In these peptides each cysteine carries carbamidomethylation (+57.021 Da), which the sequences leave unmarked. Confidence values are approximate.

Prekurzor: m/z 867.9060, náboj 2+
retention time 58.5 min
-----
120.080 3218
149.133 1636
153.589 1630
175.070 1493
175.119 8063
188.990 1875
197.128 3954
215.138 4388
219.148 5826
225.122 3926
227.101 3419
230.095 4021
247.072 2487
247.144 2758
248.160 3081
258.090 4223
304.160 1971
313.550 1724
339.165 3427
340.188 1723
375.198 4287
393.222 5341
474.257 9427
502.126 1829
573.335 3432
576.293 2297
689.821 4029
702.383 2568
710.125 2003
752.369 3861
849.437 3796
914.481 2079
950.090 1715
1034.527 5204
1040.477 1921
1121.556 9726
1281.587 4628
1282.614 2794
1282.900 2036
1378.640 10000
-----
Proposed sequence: ELNPCSGQFEVVAER
Confidence: very high, 99%
PTMs: only the fixed ones
Elemental formula: C73H115N21O26S
Precursor mass error: -3.9 ppm
Bond coverage: 10 of 14
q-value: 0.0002
Marked peaks: 1378.640 (y12) | 1121.556 (y10) | 175.119 (y1) | 1034.527 (y9) | 1281.587 (y11) | 215.138 (a2) | 375.198 (y3) | 258.090 (int(PC)) | 689.821 (y12²⁺) | 230.095 (int(PC-CO)) | 225.122 (b2-H2O) | 849.437 (y7) | 573.335 (y5) | 339.165 (b3-H2O) | 120.080 (imm. F) | 702.383 (y6) | 304.160 (y2)

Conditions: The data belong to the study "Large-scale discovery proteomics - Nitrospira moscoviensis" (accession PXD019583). This sample is of Nitrospira moscoviensis origin. The sample: run type: fraction series; strain: M-1; genome: NZ_CP011801.1; material: cells; medium: NOB mineral salts medium with nitrite; setting: membrane bioreactor, steady state; extract: soluble protein fraction, high pH reversed-phase fractionated; fraction: high pH fraction 3. The enzyme used for digestion was trypsin. Mass spectrometer used: Q Exactive.